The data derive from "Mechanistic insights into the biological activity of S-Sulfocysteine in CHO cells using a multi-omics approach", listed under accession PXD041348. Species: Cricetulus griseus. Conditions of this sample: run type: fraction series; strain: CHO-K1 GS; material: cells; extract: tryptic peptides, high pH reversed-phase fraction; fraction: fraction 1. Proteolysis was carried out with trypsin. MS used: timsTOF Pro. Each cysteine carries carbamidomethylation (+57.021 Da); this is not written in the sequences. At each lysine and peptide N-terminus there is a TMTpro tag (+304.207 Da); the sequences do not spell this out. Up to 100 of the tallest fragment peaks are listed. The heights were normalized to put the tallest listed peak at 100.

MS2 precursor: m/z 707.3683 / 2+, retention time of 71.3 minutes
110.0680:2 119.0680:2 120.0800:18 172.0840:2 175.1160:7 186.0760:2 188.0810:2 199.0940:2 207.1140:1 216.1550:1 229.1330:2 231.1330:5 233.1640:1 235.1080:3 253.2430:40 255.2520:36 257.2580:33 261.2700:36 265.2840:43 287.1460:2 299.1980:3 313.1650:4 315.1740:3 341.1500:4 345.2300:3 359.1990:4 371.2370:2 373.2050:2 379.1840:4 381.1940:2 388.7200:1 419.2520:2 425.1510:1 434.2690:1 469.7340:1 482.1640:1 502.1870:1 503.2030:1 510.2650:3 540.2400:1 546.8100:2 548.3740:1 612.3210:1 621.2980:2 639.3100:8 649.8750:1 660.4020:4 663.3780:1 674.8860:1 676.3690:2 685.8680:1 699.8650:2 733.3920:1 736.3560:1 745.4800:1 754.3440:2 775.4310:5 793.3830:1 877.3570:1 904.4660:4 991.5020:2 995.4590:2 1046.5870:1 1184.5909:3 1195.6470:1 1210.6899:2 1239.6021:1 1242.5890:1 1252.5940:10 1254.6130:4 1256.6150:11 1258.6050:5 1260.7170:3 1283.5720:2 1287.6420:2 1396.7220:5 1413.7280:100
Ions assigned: 175.1160 y1 +R; 510.2650 y4 +SFT; 639.3100 y5 +E; 754.3440 y6 +D; 419.2520 b1 +N; 660.4020 b3 +LQ; 775.4310 b4 +D; 904.4660 b5 +E; 991.5020 b6 +S; 1239.6021 b8 +FT; 621.2980 y5-H2O; 1413.7280 precursor; 120.0800 imm(F)
Call: NLQDESFTR
Assignment confidence: favoured, 75%
Observed mass: 1412.722 Da